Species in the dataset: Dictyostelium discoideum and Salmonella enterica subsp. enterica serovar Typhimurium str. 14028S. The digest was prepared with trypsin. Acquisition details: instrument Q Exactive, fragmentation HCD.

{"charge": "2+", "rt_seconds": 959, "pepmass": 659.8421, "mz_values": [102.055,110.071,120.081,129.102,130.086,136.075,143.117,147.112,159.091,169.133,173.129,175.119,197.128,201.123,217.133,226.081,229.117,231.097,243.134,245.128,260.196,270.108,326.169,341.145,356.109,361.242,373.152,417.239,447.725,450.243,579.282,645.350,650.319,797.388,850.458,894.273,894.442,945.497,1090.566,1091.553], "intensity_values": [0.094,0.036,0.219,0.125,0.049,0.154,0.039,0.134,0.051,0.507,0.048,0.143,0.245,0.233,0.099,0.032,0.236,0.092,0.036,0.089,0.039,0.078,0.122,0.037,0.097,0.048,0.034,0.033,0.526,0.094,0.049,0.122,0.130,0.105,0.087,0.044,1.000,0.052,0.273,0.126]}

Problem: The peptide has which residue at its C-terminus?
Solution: Arginine, i.e. R.

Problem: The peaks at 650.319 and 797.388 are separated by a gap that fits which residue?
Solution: With a residue mass of 147.068, phenylalanine (F) matches the gap of 147.069.

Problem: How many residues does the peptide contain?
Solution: Peptide length = 12 residues.

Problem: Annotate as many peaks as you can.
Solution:
y1 175.119
y4 450.243
y5 579.282
y6 650.319
y7 797.388
y8 894.442
y8²⁺ 447.725
y10 1090.566
b2 229.117
b3 326.169
a2 201.123
int(PV-CO) 169.133
int(PV) 197.128
int(PF-CO) 217.133
int(PF) 245.128
immonium E 102.055
immonium F 120.081

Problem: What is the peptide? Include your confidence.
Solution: VEPVPFAEGAFR
Conf.: 99%

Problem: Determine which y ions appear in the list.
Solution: y1, y4, y5, y6, y7, y8 and y10.

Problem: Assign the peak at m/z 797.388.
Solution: Assignment for m/z 797.388: y7, i.e. the last 7 residues (FAEGAFR), charge 1+.

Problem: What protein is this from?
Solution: Myosin heavy chain kinase B (mhkB, P90648, Dictyostelium discoideum), residues 141 to 152.